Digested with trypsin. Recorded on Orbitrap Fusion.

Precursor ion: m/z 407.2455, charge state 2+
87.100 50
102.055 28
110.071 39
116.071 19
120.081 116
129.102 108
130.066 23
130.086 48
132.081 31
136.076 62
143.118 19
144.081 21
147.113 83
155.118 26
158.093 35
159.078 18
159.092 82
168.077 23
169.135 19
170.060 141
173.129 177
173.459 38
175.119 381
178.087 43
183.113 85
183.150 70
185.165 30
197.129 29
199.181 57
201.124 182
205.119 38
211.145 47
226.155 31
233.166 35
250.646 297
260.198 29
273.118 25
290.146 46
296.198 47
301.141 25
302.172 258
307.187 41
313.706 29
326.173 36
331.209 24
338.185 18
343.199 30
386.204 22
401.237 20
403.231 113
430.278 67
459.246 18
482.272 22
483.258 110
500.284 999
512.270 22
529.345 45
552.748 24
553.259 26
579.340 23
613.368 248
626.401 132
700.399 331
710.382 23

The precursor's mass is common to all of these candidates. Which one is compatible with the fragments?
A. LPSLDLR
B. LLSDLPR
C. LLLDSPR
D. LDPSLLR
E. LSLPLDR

Select E (LSLPLDR). Matched b and y ions by option: 5 for A, 4 for B, 2 for C, 3 for D and 9 for E.

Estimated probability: 0.99
Interpreted peaks: 158.09: y1-17 | 173.13: a2 | 175.12: y1 | 183.11: b2-18 | 183.15: int(LP-28) | 201.12: b2 | 211.15: int(LP) | 250.65: y4^2 | 273.12: y2-17 | 290.15: y2 | 296.20: b3-18 | 307.19: y5^2 | 326.17: int(PLD) | 386.20: y3-17 | 403.23: y3 | 482.27: y4-18 | 483.26: y4-17 | 500.28: y4 | 613.37: y5 | 700.40: y6